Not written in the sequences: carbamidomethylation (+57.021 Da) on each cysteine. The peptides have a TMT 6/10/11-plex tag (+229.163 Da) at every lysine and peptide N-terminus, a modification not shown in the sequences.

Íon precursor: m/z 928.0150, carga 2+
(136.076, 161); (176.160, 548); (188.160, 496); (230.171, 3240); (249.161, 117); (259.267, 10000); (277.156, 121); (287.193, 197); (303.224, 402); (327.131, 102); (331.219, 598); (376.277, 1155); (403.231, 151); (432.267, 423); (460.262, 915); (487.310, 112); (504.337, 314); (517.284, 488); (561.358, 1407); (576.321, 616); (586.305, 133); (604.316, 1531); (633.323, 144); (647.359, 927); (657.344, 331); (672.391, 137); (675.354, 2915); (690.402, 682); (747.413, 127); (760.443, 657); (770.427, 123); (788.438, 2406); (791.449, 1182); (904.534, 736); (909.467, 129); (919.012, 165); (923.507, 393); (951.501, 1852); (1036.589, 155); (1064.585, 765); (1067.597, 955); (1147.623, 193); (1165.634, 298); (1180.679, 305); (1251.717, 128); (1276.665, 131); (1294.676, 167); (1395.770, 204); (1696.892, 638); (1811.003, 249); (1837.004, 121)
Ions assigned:
m/z 376.28: y1
m/z 504.34: y2
m/z 561.36: y3
m/z 690.40: y4
m/z 791.45: y5
m/z 904.53: y6
m/z 1067.60: y7
m/z 1180.68: y8
m/z 1251.72: y9
m/z 1395.77: y11
m/z 331.22: b1
m/z 460.26: b2
m/z 517.28: b3
m/z 604.32: b4
m/z 675.35: b5
m/z 788.44: b6
m/z 951.50: b7
m/z 1064.59: b8
m/z 1165.63: b9
m/z 1294.68: b10
m/z 487.31: y2-17
m/z 672.39: y4-18
m/z 586.31: b4-18
m/z 657.34: b5-18
m/z 770.43: b6-18
m/z 1147.62: b9-18
m/z 1276.67: b10-18
m/z 303.22: a1
m/z 432.27: a2
m/z 576.32: a4
m/z 647.36: a5
m/z 760.44: a6
m/z 923.51: a7
m/z 1036.59: a8
m/z 919.01: precursor-18(2+)
m/z 249.16: int IY-28
m/z 277.16: int IY
m/z 136.08: immonium Y
m/z 230.17: whole tag
Peptide: TEGSAIYLTEGQK [very strong, 99%]
Calculated mass: 1854.0140 Da | Error: +0.8 ppm | Species: Bacillus subtilis | Order not fixed by the main ion series: none

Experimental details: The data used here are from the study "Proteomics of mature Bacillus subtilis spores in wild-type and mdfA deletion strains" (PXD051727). Species of origin: Bacillus subtilis PY79. Sample details: strain: PY79; material: mature spores; extract: high pH reversed-phase peptide fraction; fraction: 3. Digested with trypsin. For these measurements the instrument was Orbitrap Fusion.